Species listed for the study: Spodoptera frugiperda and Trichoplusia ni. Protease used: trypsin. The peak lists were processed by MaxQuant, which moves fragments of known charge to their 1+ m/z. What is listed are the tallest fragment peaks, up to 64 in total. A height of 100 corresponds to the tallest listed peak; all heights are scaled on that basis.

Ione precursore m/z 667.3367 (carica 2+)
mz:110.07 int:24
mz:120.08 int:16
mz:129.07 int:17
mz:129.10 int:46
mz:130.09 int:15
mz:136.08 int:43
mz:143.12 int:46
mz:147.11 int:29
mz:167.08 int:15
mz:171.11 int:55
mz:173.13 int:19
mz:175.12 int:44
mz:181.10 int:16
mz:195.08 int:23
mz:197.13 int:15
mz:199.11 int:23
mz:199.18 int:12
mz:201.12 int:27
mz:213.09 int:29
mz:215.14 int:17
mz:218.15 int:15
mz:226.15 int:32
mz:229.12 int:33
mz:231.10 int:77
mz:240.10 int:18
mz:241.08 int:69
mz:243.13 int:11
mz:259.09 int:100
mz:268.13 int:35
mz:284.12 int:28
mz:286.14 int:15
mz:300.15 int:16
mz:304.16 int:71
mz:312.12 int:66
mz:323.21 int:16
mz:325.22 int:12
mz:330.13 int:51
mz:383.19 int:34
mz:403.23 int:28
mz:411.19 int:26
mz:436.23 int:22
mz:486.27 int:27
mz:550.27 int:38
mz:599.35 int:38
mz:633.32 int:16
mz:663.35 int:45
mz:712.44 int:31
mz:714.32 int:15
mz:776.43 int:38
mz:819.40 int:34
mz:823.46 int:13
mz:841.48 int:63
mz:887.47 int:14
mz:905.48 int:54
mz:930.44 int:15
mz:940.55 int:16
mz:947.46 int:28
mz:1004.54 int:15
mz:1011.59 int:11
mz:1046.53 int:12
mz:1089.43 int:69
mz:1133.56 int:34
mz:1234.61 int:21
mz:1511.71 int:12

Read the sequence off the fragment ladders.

For the precursor at m/z 667.3367 in charge state 2+, the neutral mass is 1332.659 Da.

For the y series, read from the C-terminus and start from water plus a proton (19.018):
y1 147.11: +128.09 = K
y2 218.15: +71.04 = A
y4 403.23: +185.08 = possibly A + N, or G + Q
y5 550.27: +147.04 = M(+15.99)
y6 663.35: +113.08 = L/I
y7 776.43: +113.08 = L/I
y8 905.48: +129.05 = E
y9 1004.54: +99.06 = V
Whole peptide (MH+) minus the last y ion: 329.13 = a gap, not read here

b ions: N-terminus first, starting mass one proton (1.007):
b2 259.09: +258.08 = perhaps E + E
b3 330.13: +71.04 = A

Reading, N- to C-terminus: [258.08 Da]AVELLM[Oxidation][185.08 Da]AK (unresolved stretches are given as masses). Read L as L or I.

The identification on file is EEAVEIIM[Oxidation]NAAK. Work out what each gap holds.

EE weighs 258.085, for the gap of 258.08.
NA weighs 185.080, for the gap of 185.08.
Whole peptide: calculated 1332.660 Da, measured 1332.659.

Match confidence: high, 99%
Ion assignments: [(129.10, "y1-H2O"), (130.09, "y1-NH3"), (147.11, "y1"), (201.12, "y2-NH3"), (218.15, "y2"), (231.10, "a2"), (241.08, "b2-H2O"), (259.09, "b2"), (300.15, "int. EAV"), (312.12, "b3-H2O"), (330.13, "b3"), (403.23, "y4"), (411.19, "b4-H2O"), (486.27, "y5-CH4SO"), (550.27, "y5"), (599.35, "y6-CH4SO"), (663.35, "y6"), (712.44, "y7-CH4SO"), (776.43, "y7"), (841.48, "y8-CH4SO"), (887.47, "y8-H2O"), (905.48, "y8"), (940.55, "y9-CH4SO"), (1004.54, "y9"), (1011.59, "y10-CH4SO")]